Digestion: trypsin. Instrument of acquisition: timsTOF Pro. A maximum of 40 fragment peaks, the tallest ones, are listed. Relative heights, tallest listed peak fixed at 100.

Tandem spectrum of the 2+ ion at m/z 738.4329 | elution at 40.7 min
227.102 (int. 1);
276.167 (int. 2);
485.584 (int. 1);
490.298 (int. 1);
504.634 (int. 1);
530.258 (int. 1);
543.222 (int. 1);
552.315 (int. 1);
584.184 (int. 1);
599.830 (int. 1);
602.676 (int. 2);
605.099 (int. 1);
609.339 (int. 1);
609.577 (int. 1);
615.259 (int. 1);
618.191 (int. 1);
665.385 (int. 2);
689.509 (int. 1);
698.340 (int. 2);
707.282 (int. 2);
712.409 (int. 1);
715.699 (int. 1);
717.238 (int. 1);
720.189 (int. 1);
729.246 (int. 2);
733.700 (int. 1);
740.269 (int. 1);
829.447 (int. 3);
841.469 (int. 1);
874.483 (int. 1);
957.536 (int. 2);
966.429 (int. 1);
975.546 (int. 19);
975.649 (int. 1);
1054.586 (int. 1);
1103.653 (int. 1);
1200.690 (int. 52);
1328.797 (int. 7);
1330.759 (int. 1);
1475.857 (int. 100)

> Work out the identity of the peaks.
y8+ 975.546
y9+ +K 1103.653
y10+ +P 1200.690
y11+ +K 1328.797
b2+ +FK 276.167
b7+ 874.483
b11++ 665.385
y8-H2O+ 957.536
b10-H2O++ 599.830
p+ 1475.857

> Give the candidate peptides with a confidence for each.
FKPKPEFLQTLK (0.99)